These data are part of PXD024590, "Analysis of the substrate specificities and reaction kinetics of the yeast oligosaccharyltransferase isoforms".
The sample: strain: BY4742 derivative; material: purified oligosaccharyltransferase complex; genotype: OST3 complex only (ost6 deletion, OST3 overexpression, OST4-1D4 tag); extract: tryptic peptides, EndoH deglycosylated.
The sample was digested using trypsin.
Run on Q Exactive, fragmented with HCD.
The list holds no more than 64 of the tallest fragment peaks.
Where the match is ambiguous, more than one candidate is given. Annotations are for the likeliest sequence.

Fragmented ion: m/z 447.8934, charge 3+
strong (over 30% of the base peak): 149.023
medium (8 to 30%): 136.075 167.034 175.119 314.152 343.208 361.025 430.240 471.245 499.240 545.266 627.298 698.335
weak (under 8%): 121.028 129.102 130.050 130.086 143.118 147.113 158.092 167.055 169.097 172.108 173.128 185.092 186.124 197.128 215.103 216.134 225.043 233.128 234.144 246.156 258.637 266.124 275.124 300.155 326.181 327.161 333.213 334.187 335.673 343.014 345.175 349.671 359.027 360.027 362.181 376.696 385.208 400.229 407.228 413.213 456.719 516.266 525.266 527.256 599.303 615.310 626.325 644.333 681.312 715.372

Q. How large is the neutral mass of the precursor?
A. It is 1340.658 Da, since (m/z − 1.00728) × 3 gives that value.

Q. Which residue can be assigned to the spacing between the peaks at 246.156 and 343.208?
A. The spacing comes out at 97.052. That corresponds to proline (P), residue mass 97.053.

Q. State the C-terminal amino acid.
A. Arginine, R.

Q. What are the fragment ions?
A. 430.240 [y4], 545.266 [y5], 314.152 [b5^2+], 627.298 [b5], 499.240 [b4], 343.208 [y3], 698.335 [b6], 175.119 [y1], 471.245 [a4], 349.671 [b6^2+], 362.181 [b3], 644.333 [y6], 326.181 [y3-17], 172.108 [y3^2+], 516.266 [int LHHQ], 246.156 [y2], 413.213 [y4-17], 197.128 [a2], 334.187 [a3], 266.124 [int HQ], 527.256 [y5-18], 169.097 [int PA], 456.719 [b8^2+], 715.372 [y7], 599.303 [a5], 275.124 [int HH], 158.092 [y1-17], 681.312 [b6-17], 185.092 [int SP], 215.103 [int VD], 626.325 [y6-18]

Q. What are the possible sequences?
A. [Gln->pyro-Glu]-QLHHQAVDSPAR (0.99)

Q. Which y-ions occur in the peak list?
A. y1, y2, y3, y4, y5, y6 and y7.

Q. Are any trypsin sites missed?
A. No site was missed.